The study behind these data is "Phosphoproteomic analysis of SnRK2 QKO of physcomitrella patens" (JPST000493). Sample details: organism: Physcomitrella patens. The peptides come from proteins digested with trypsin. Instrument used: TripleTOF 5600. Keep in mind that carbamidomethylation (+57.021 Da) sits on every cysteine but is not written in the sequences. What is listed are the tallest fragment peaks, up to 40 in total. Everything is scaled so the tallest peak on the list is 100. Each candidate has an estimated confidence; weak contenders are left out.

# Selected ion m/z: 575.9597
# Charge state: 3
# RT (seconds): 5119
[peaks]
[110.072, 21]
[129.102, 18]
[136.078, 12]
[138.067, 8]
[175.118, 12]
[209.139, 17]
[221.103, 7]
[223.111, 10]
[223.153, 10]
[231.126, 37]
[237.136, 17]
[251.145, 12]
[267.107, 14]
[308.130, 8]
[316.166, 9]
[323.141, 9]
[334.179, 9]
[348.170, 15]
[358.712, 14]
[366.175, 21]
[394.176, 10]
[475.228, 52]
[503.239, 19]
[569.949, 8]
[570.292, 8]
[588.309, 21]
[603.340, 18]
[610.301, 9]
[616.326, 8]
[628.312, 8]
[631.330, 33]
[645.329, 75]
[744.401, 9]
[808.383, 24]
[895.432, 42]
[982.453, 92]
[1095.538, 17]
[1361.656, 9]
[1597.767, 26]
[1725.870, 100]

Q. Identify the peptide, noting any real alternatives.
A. KHVEHISSYGLGNER (prob. 0.99)

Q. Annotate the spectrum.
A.
110.07	imm. H
136.08	imm. Y
175.12	y_1
267.11	internal EH
316.17	b_5^2+
366.18	internal HVE
475.23	y_4
569.95	precursor-18^3+
570.29	precursor-17^3+
588.31	y_5
628.31	y_6-17
631.33	b_5
645.33	y_6
744.40	b_6
808.38	y_7
895.43	y_8
982.45	y_9
1095.54	y_10
1361.66	y_12
1597.77	y_14
1725.87	precursor